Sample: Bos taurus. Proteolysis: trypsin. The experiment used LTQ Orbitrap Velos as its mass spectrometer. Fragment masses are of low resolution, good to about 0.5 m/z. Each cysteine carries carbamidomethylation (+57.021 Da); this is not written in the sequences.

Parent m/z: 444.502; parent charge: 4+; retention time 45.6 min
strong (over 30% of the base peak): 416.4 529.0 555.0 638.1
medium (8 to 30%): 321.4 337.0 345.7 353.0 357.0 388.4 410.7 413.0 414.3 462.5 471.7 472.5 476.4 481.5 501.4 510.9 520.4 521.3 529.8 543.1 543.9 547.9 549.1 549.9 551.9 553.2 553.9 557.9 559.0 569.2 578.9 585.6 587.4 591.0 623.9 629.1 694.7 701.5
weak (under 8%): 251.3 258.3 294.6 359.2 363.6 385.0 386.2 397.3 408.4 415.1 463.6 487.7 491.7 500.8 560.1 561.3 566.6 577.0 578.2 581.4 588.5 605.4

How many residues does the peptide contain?
A total of 15 residues.

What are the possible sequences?
  ITRSENLHVSHILQK (high, 99%)

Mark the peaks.
388.4 (y3+); 413.0 (y7++); 476.4 (b8++); 481.5 (y8++); 501.4 (y4+); 529.0 (y9-H2O++); 555.0 (y14+++); 587.4 (b5+); 638.1 (b11++); 701.5 (b6+)